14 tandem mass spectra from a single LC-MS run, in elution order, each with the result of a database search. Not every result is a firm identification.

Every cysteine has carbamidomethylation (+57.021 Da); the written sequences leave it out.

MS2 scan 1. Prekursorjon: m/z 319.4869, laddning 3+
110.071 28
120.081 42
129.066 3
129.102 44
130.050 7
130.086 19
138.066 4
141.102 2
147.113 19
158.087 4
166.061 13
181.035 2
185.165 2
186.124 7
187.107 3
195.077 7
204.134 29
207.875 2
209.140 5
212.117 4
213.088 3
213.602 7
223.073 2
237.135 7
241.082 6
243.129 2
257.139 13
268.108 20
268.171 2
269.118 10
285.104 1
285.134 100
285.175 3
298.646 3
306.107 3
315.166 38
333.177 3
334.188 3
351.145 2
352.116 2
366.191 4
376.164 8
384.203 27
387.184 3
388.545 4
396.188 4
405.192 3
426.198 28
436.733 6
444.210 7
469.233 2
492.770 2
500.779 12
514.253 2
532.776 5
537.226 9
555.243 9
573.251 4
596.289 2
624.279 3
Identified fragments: {"immonium H": 110.071, "immonium F": 120.081, "y1-H2O": 129.102, "y1-NH3": 130.086, "y1": 147.113, "y3-H2O++": 158.087, "y2-H2O": 186.124, "y2-NH3": 187.107, "y2": 204.134, "internal-HV-CO": 209.140, "internal-EE[-18.0106]-CO": 213.088, "y4-H2O++": 213.602, "internal-EE[-18.0106]-H2O": 223.073, "internal-HV": 237.135, "internal-EE[-18.0106]": 241.082, "a2": 257.139, "b2": 285.134, "y3-H2O": 315.166, "y3": 333.177, "b3-H2O": 366.191, "b3": 384.203, "y7-H2O++": 396.188, "y7++": 405.192, "y4-H2O": 426.198, "y4": 444.210, "y5-H2O": 555.243, "y5": 573.251, "b5": 624.279}
Rank 1: FHVEE[-18.0106]EGK
ID confidence: 70%
Alternatives: FHVEEE[-18.0106]GK (15%)
Measured neutral mass: 955.439 Da

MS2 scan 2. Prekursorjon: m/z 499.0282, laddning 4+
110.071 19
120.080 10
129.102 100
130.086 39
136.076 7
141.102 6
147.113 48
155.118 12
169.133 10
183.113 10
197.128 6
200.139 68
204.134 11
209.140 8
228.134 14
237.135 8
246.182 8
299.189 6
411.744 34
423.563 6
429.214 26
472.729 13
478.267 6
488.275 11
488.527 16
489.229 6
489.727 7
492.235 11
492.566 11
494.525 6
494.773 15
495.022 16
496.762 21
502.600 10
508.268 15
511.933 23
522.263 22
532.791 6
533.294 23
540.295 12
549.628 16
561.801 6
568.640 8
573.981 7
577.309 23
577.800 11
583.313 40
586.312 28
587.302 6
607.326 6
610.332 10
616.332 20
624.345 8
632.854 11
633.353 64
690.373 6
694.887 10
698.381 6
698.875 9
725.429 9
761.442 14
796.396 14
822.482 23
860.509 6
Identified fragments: {"immonium H": 110.071, "y1-H2O": 129.102, "y1-NH3": 130.086, "y1": 147.113, "y2": 246.182, "y5++": 299.189, "y8++": 411.744, "b11+++": 423.563, "b7++": 429.214, "b8++": 472.729, "parent-H2O++++": 494.525, "parent-NH3++++": 494.773, "parent-NH3++++ isotope": 495.022, "b14+++": 511.933, "b9++": 522.263, "b15+++": 549.628, "b10-H2O++": 577.309, "b10-NH3++": 577.800, "b16+++": 583.313, "b10++": 586.312, "b17+++": 616.332, "y7": 725.429, "y8": 822.482}
Rank 1: [+43.0058]-RAVSREDSVKPGAHLTVK
ID confidence: 65%
Measured neutral mass: 1992.084 Da

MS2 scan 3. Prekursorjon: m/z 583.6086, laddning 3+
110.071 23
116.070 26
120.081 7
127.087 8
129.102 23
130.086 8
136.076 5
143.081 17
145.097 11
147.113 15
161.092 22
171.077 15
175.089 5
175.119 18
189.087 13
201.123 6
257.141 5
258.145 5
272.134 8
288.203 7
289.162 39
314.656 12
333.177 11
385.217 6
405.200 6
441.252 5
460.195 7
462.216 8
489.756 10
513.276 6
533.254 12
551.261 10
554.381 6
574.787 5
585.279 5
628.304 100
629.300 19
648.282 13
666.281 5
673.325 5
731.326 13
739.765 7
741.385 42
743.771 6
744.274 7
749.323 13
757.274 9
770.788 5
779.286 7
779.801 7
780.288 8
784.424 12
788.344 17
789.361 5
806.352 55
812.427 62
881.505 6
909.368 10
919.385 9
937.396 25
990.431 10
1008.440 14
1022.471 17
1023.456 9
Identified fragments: {"b2-NH3++": 120.081, "y1-H2O": 129.102, "y1-NH3": 130.086, "y1": 147.113, "b4++": 257.141, "y2-H2O": 258.145, "b5++": 314.656, "y3": 333.177, "b3": 385.217, "y9-H2O++": 460.195, "y4": 462.216, "b4": 513.276, "y5": 533.254, "b10++": 551.261, "b5": 628.304, "y6": 648.282, "y7-H2O": 731.326, "b6": 741.385, "y7": 749.323, "a7": 784.424, "y8-H2O": 788.344, "y8": 806.352, "b7": 812.427, "y9-H2O": 919.385, "y9": 937.396, "y10-H2O": 990.431, "y10": 1008.440}
Rank 1: RVEQDLAMGTDAEGEK
ID confidence: 99%
Theoretical neutral mass: 1747.8047 Da
Intensity explained: 57%
Measured neutral mass: 1747.804 Da
Termini: one end was not made by the enzyme

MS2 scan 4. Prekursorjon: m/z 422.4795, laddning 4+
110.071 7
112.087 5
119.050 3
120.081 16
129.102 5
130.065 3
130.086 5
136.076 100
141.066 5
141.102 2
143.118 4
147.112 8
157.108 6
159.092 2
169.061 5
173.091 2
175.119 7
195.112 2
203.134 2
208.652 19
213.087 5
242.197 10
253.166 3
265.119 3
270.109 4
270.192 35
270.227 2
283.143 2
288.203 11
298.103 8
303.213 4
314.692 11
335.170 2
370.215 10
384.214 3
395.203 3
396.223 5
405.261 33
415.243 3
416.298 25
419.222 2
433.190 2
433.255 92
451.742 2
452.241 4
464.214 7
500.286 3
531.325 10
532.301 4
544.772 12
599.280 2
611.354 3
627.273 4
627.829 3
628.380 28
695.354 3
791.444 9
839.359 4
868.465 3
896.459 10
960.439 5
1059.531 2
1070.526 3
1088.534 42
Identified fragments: {"immonium R-NH3": 112.087, "y1-H2O": 129.102, "y1-NH3": 130.086, "immonium Y": 136.076, "internal-S[-18.0106]A": 141.066, "y1": 147.112, "internal-PP": 195.112, "y3++": 208.652, "internal-PD": 213.087, "a2": 242.197, "b2-NH3": 253.166, "internal-S[-18.0106]AE": 270.109, "b2": 270.192, "y2": 303.213, "y5++": 314.692, "internal-PPS[-18.0106]A": 335.170, "b7++": 384.214, "y6++": 396.223, "a3": 405.261, "b3-H2O": 415.243, "y3": 416.298, "b3": 433.255, "y7-H2O++": 451.742, "internal-PPS[-18.0106]AE": 464.214, "y4": 531.325, "y5-NH3": 611.354, "internal-PPS[-18.0106]AEY": 627.273, "y11++": 627.829, "y5": 628.380, "y6": 791.444, "a8": 868.465, "b8": 896.459, "b9": 1059.531}
Rank 1: RLYPPS[-18.0106]AEYPDLRK
ID confidence: 55%
Alternatives: RLYPPSAE[-18.0106]YPDLRK (35%)
Measured neutral mass: 1685.889 Da

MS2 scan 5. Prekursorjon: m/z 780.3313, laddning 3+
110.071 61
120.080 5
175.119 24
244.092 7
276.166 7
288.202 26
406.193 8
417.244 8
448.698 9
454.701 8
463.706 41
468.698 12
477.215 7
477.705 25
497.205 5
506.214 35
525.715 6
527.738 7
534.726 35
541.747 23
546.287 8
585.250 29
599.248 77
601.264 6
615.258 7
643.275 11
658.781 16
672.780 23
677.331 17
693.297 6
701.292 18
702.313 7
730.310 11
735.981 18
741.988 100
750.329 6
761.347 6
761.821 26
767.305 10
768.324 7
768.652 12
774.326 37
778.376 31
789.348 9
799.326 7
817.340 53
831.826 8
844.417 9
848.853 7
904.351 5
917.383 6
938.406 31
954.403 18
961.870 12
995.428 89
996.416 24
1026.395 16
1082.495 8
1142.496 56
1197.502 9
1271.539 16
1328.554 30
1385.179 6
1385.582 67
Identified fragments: {"immonium H": 110.071, "immonium F": 120.080, "y1": 175.119, "b2": 244.092, "y2": 288.202, "y3": 417.244, "b8-H2O++": 468.698, "b8++": 477.705, "b4-NH3": 497.205, "b9++": 506.214, "b10-H2O++": 525.715, "b10++": 534.726, "y4": 546.287, "b11++": 599.248, "b5": 643.275, "b12++": 672.780, "y5": 677.331, "y12++": 693.297, "b13++": 701.292, "a6": 702.313, "b6": 730.310, "y6-NH3": 761.347, "y13++": 761.821, "parent-H2O+++": 774.326, "y6": 778.376, "a7": 789.348, "b7-H2O": 799.326, "b7": 817.340, "b15++": 831.826, "y15++": 848.853, "y7": 938.406, "b8": 954.403, "b17++": 961.870, "y8": 995.428, "b18++": 1026.395, "y9": 1142.496, "y10": 1271.539, "y11": 1328.554, "y12": 1385.582}
Rank 1: NQ[+0.9840]RNESSHGGEFGCTMEELR
ID confidence: 40%
Alternatives: N[+0.9840]QRNESSHGGEFGCTMEELR (40%); NQRN[+0.9840]ESSHGGEFGCTMEELR (20%)
Measured neutral mass: 2337.972 Da

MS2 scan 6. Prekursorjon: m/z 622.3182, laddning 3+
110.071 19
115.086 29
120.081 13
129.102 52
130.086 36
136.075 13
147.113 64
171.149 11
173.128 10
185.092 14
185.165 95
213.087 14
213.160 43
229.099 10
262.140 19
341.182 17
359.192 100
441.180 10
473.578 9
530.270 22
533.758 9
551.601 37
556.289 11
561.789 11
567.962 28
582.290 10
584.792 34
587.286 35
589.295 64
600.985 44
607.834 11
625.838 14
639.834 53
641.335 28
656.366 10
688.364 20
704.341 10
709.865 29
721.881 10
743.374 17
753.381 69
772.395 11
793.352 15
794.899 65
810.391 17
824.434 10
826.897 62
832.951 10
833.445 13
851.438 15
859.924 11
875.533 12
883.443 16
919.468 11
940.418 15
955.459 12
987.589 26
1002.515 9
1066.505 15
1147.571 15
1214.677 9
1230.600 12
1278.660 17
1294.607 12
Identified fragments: {"immonium H": 110.071, "y1-H2O": 129.102, "y1-NH3": 130.086, "y1": 147.113, "internal-PD-CO": 185.092, "a2": 185.165, "internal-PD": 213.087, "b2": 213.160, "internal-PM": 229.099, "y2": 262.140, "y3-H2O": 341.182, "y3": 359.192, "internal-PMPD": 441.180, "y15+++": 551.601, "b10++": 561.789, "y11++": 584.792, "y5": 587.286, "y16+++": 589.295, "parent-CH4SO+++": 600.985, "b12++": 639.834, "y12++": 641.335, "b13++": 688.364, "y13++": 709.865, "y7": 743.374, "y14++": 753.381, "y15-CH4SO++": 794.899, "y15++": 826.897, "y16-CH4SO++": 851.438, "b16++": 859.924, "y16++": 883.443, "y9": 955.459, "b12": 1278.660}
Rank 1: VLM[+15.9949]SHLGRPDGVPMPDK
ID confidence: 99%
Theoretical neutral mass: 1863.9335 Da
Intensity explained: 72%
Measured neutral mass: 1863.933 Da
Termini: one end was not made by the enzyme

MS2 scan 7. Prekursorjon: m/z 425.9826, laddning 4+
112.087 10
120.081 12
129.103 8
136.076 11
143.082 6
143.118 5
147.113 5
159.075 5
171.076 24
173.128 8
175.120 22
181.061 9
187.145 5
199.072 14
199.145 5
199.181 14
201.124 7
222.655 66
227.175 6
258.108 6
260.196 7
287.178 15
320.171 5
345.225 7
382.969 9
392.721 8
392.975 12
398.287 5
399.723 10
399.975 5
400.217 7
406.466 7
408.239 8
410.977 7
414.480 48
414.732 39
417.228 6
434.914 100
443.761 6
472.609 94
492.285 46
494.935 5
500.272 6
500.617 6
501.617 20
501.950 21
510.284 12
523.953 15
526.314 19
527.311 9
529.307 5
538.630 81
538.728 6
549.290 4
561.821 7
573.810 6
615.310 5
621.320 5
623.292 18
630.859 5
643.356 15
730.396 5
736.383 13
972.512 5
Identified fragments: {"immonium R-NH3": 112.087, "immonium Y": 136.076, "a2": 171.076, "internal-SL-CO": 173.128, "y1": 175.120, "b2-H2O": 181.061, "b2": 199.072, "internal-SL": 201.124, "y3++": 222.655, "a3": 258.108, "y4++": 287.178, "internal-YR": 320.171, "y6-NH3++": 399.723, "y6++": 408.239, "internal-YRP": 417.228, "y10+++": 434.914, "y7++": 443.761, "y11+++": 472.609, "y8++": 492.285, "b9++": 500.272, "y12+++": 501.617, "y12+++ isotope": 501.950, "y13+++": 529.307, "y9-NH3++": 561.821, "y10-NH3++": 643.356}
Rank 1: DT[-18.0106]SLYRPALEELRR
ID confidence: 60%
Alternatives: D[-18.0106]TSLYRPALEELRR (25%)
Measured neutral mass: 1699.901 Da

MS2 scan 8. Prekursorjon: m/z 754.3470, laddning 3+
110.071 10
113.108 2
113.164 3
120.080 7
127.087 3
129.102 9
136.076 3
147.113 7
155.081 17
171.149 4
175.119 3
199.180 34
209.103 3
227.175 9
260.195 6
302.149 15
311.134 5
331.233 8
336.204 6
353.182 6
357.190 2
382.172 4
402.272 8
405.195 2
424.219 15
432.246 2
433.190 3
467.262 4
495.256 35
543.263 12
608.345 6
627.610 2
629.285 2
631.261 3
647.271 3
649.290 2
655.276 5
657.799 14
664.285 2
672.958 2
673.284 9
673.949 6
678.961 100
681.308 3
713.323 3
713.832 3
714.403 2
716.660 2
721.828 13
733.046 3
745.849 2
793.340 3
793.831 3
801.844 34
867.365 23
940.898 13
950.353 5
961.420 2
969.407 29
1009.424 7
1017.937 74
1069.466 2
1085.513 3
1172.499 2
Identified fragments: {"immonium H": 110.071, "immonium F": 120.080, "internal-PG-CO": 127.087, "internal-PG": 155.081, "y1": 175.119, "a2": 199.180, "b2": 227.175, "internal-PGF": 302.149, "internal-PGFM": 433.190, "y10++": 543.263, "y12++": 629.285, "y13-NH3++": 649.290, "y13++": 657.799, "y7-NH3": 664.285, "y19+++": 678.961, "y7": 681.308, "y14-NH3++": 713.323, "y14++": 721.828, "y15-NH3++": 793.340, "y15++": 801.844, "y16++": 867.365, "y17++": 940.898, "y18++": 969.407, "y19-NH3++": 1009.424, "y19++": 1017.937, "y10": 1085.513}
Rank 1: IIPGFMCQGGDFTRHN[-17.0265]GTGGR
ID confidence: 65%
Measured neutral mass: 2260.019 Da

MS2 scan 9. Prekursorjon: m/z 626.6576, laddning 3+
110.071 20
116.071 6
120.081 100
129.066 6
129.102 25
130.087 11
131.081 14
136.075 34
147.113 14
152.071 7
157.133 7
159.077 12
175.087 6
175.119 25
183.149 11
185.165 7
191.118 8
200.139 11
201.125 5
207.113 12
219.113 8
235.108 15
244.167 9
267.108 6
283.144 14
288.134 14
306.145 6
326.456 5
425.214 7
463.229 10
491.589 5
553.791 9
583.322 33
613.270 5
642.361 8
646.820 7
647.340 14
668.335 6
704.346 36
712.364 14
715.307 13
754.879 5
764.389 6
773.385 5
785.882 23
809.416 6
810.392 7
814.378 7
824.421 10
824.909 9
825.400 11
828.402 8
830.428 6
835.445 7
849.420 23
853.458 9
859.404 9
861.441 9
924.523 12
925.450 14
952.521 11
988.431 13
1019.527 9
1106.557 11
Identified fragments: {"b2": 129.066, "y1-H2O": 129.102, "y1-NH3": 130.087, "y2++": 131.081, "immonium Y": 136.075, "y1": 147.113, "y8++": 463.229, "y6": 715.307, "y7-H2O": 810.392, "y7": 828.402, "b8-H2O": 835.445, "b8": 853.458, "a9": 924.523, "y8": 925.450, "b9": 952.521}
Rank 1: GAQERLPTVPLSGM[+15.9949]YNK picked at isotope +1
ID confidence: 90%
Theoretical neutral mass: 1875.9513 Da
Intensity explained: 24%
Measured neutral mass: 1876.951 Da (M+1 peak)

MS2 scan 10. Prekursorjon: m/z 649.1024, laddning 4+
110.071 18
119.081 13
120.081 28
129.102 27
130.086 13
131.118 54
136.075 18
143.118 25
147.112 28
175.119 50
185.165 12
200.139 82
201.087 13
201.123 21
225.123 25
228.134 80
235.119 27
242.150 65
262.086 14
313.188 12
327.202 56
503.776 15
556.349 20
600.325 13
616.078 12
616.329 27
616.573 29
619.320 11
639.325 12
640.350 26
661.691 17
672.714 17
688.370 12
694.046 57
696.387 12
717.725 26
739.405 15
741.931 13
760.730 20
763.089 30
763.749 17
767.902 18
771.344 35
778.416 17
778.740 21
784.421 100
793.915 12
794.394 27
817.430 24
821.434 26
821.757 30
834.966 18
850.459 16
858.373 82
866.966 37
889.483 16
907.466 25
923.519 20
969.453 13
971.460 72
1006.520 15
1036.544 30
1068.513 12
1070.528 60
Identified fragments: {"immonium H": 110.071, "immonium F": 120.081, "y1": 175.119, "b2-NH3": 225.123, "b2": 242.150, "b3": 313.188, "b12-NH3++": 600.325, "y17+++": 661.691, "y18+++": 694.046, "y19+++": 717.725, "y20+++": 760.730, "y13++": 767.902, "y21+++": 784.421, "y14++": 817.430, "y15++": 866.966, "y16++": 923.519}
Rank 1: LQAEAPHIVVGTP[+15.9949]GRVFDMLNRR picked at isotope +1
ID confidence: 60%
Alternatives: LQAEAPHIVVGTPGRVFDM[+15.9949]LNRR picked at isotope +1 (30%)
Measured neutral mass: 2592.380 Da (M+1 peak)

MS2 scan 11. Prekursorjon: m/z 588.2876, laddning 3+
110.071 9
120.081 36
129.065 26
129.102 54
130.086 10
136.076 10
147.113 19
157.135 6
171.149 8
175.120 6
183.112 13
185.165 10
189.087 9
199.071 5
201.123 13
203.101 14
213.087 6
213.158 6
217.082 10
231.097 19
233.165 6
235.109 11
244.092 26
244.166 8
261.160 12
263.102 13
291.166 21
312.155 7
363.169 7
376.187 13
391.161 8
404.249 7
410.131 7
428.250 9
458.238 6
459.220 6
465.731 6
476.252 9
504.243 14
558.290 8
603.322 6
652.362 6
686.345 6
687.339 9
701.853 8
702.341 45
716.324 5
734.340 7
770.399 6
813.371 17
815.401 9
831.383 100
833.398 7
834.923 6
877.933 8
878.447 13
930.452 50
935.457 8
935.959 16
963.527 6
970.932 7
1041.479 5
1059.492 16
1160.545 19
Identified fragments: {"immonium F": 120.081, "b2": 129.065, "y1-H2O": 129.102, "y1-NH3": 130.086, "y1": 147.113, "internal-VT-H2O": 183.112, "internal-LV-CO": 185.165, "internal-VT": 201.123, "internal-TE-CO": 203.101, "internal-TE-H2O": 213.087, "internal-LV": 213.158, "internal-TE": 231.097, "internal-FL-CO": 233.165, "internal-DF-CO": 235.109, "b3": 244.092, "internal-FL": 261.160, "internal-DF": 263.102, "y3": 291.166, "internal-DFL": 376.187, "b4": 391.161, "y4": 404.249, "y10++": 465.731, "a5": 476.252, "b5": 504.243, "b7-H2O": 686.345, "y8": 702.341, "y9-H2O": 813.371, "y9": 831.383, "b8": 833.398, "y10": 930.452, "y11-H2O": 1041.479, "y11": 1059.492, "y12": 1160.545}
Rank 1: GADFLVTEVEN[-17.0265]GGSLGSK
ID confidence: 70%
Measured neutral mass: 1761.841 Da

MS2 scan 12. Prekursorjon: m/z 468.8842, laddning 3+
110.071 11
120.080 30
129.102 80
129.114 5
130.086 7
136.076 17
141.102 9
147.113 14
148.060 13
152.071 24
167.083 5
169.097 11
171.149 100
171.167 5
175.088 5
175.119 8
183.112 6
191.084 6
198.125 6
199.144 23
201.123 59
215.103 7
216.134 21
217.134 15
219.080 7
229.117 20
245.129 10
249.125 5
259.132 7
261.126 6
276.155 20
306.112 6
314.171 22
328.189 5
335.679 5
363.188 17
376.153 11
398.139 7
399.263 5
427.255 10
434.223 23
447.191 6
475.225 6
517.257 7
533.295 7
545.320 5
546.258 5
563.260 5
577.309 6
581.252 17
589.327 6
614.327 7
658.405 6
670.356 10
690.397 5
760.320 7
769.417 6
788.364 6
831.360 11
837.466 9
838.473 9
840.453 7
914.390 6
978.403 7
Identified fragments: {"immonium Y": 136.076, "y1": 148.060, "a2": 171.149, "b2": 199.144, "y2-NH3": 259.132, "y2": 276.155, "b3": 314.171, "internal-VDL": 328.189, "y3": 363.188, "internal-DLM[+15.9949]": 376.153, "internal-AYM[+31.9898]": 398.139, "a4": 399.263, "b4": 427.255, "y4": 434.223, "internal-DLM[+15.9949]A": 447.191, "internal-VDLM[+15.9949]": 475.225, "y6": 760.320, "y7": 831.360, "y8-CH4SO": 914.390}
Rank 1: VVDLM[+15.9949]AYM[+31.9898]ASKE
ID confidence: 90%
Theoretical neutral mass: 1403.6313 Da
Intensity explained: 38%
Measured neutral mass: 1403.631 Da

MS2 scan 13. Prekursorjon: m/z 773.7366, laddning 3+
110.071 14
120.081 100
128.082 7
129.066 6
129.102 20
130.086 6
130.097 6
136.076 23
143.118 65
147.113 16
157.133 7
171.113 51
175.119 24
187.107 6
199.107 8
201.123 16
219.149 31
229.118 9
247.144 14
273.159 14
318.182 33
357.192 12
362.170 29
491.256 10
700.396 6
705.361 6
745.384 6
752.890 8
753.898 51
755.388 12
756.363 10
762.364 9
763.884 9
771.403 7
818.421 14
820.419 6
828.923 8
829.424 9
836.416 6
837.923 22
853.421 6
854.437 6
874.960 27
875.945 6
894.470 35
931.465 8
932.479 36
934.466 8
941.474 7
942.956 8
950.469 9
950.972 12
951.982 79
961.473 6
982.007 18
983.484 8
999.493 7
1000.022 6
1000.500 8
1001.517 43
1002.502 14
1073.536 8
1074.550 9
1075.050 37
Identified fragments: {"immonium F": 120.081, "immonium Y": 136.076, "a2": 143.118, "b2": 171.113, "y1": 175.119, "internal-PT": 199.107, "internal-TV": 201.123, "internal-VF-CO": 219.149, "internal-DL": 229.118, "internal-VF": 247.144, "b3": 318.182, "internal-FVD": 362.170, "y14-H2O++": 828.923, "y14-H2O++ isotope": 829.424, "y14++": 837.923, "y15++": 894.470, "y16++": 951.982, "y17++": 1001.517, "y18++": 1075.050}
Rank 1: AVFVDLEPTVIDEIRNGP[+15.9949]YR
ID confidence: 15%
Alternatives: AVFVDLEP[+15.9949]TVIDEIRNGPYR (15%)
Measured neutral mass: 2318.188 Da

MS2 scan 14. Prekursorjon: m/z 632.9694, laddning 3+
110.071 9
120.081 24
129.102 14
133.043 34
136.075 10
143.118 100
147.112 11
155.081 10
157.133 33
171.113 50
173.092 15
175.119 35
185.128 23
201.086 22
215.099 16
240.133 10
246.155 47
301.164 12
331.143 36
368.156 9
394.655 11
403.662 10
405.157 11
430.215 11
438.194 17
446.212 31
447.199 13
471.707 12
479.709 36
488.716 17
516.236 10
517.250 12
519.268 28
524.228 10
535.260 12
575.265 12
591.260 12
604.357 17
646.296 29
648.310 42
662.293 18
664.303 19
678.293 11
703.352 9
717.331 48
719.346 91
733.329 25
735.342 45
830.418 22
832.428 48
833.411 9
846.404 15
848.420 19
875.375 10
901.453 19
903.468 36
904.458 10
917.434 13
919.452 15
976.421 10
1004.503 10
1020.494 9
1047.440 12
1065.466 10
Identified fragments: {"immonium C(cam)": 133.043, "a2": 143.118, "internal-TA-H2O": 155.081, "internal-AI-CO": 157.133, "b2": 171.113, "internal-TA": 173.092, "y1": 175.119, "internal-AI": 185.128, "internal-AE": 201.086, "y2": 246.155, "b3": 331.143, "y4": 519.268, "b5": 591.260, "y5": 648.310, "b6": 678.293, "y6": 719.346, "y7": 832.428, "b8-H2O": 875.375, "y8": 903.468, "b9-H2O": 976.421, "b10": 1065.466}
Rank 1: AVCM[+15.9949]LSNTTAIAEAW[+15.9949]AR
ID confidence: 75%
Measured neutral mass: 1895.886 Da

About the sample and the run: The study covers Homo sapiens and Mus musculus. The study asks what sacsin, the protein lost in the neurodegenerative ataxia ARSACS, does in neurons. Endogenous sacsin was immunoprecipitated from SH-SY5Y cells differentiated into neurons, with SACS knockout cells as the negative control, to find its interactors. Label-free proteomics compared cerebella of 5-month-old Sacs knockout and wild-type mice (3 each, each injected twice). Conditions of this sample: strain: C57BL/6; material: cerebellum; genotype: wild type; extract: whole tissue lysate (8 M urea); method: Orbitrap Exploris 480. The digesting enzyme was trypsin. Fragmentation: HCD.